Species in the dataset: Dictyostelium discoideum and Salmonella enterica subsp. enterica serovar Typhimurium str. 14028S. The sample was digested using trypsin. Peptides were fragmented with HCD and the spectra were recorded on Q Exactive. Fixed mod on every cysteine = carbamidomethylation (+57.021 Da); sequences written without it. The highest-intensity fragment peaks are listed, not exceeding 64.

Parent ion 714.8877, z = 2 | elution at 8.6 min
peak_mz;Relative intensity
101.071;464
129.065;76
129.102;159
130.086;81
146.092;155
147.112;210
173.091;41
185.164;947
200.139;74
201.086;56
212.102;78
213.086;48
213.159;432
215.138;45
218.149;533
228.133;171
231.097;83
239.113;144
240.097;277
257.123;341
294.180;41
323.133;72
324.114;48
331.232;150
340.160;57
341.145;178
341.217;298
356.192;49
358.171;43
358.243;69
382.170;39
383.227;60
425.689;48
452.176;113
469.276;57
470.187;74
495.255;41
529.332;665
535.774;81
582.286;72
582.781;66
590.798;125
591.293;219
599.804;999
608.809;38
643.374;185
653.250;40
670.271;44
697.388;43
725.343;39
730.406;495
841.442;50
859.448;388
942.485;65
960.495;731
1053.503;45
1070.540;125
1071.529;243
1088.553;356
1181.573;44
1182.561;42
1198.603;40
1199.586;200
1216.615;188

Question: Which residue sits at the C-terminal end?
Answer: Lysine (K).

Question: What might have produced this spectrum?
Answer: LVQQTESNPTIAK [0.99]

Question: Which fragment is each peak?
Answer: 599.804 [y11-H2O^2] | 185.164 [a2] | 960.495 [y9] | 529.332 [y5] | 218.149 [y2] | 730.406 [y7] | 101.071 [Imm-Q] | 213.159 [b2] | 859.448 [y8] | 1088.553 [y10] | 257.123 [internal QQ] | 341.217 [b3] | 1071.529 [y10-NH3] | 147.112 [y1] | 1199.586 [y11-NH3] | 1216.615 [y11] | 643.374 [y6] | 228.133 [internal VQ] | 129.102 [y1-H2O] | 331.232 [y3] | 1070.540 [y10-H2O] | 231.097 [internal TE] | 130.086 [y1-NH3] | 535.774 [y10-H2O^2] | 212.102 [internal NP] | 200.139 [y2-H2O] | 942.485 [y9-H2O] | 383.227 [internal PTIA] | 340.160 [internal QQT-H2O] | 469.276 [b4] | 841.442 [y8-H2O] | 356.192 [internal VQQ] | 213.086 [internal TE-H2O] | 215.138 [internal TI] | 358.171 [internal QQT] | 1198.603 [y11-H2O] | 608.809 [y11^2]